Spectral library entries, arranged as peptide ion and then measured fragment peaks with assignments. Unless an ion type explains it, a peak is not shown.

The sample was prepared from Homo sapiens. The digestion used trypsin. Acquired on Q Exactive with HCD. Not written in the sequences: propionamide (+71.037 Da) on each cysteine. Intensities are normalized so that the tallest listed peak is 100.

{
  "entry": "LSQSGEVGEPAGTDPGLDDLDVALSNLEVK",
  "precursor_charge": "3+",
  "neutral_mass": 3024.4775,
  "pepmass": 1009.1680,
  "msms": [[216.098, 10, "SQ internal"], [226.119, 10, "PAG internal"], [246.181, 28, "y2"], [274.102, 12, "SGE internal"], [284.123, 14, "GEP internal"], [286.140, 17, "GEV internal"], [315.166, 10, "LSN internal"], [327.166, 10, "PAGT internal"], [344.145, 10, "LDD internal"], [357.213, 15, "y3-H2O"], [373.173, 10, "SGEV internal"], [375.224, 16, "y3"], [383.192, 39, "VGEP internal"], [442.193, 79, "PAGTD internal"], [444.207, 15, "SNLE internal"], [488.308, 12, "y4"], [498.219, 48, "PGLDD internal"], [602.274, 14, "b6"], [602.352, 22, "y5"], [673.349, 10, "a7"], [683.336, 14, "b7-H2O"], [684.327, 10, "b7-NH3"], [689.383, 73, "y6"], [701.346, 21, "b7"], [758.366, 10, "b8"], [802.467, 58, "y7"], [849.453, 33, "y16^2+"], [869.400, 30, "b9-H2O"], [873.504, 100, "y8"], [887.410, 57, "b9"], [972.574, 42, "y9"], [1055.498, 11, "b11"], [1070.048, 15, "y21^2+"], [1070.547, 27, "y21^2+ 13C"], [1087.600, 63, "y10"], [1200.690, 17, "y11"], [1315.715, 21, "y12"], [1328.601, 16, "b14"], [1430.739, 34, "y13"], [1697.903, 34, "y16"]]
}
Match confidence: almost certain, 99%

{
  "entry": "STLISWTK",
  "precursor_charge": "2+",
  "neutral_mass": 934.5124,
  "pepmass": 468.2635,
  "msms": [[74.061, 14, "imm T"], [84.081, 31, "imm K-NH3"], [86.097, 100, "imm L/I"], [129.102, 30, "y1-H2O"], [130.086, 19, "y1-NH3"], [147.113, 27, "y1"], [159.091, 8, "imm W"], [161.092, 9, "a2"], [171.076, 5, "b2-H2O"], [189.087, 7, "b2"], [248.160, 9, "y2"], [284.160, 5, "b3-H2O"], [521.272, 9, "y4"], [634.355, 7, "y5"], [747.440, 6, "y6"]]
}
Match confidence: almost certain, 99%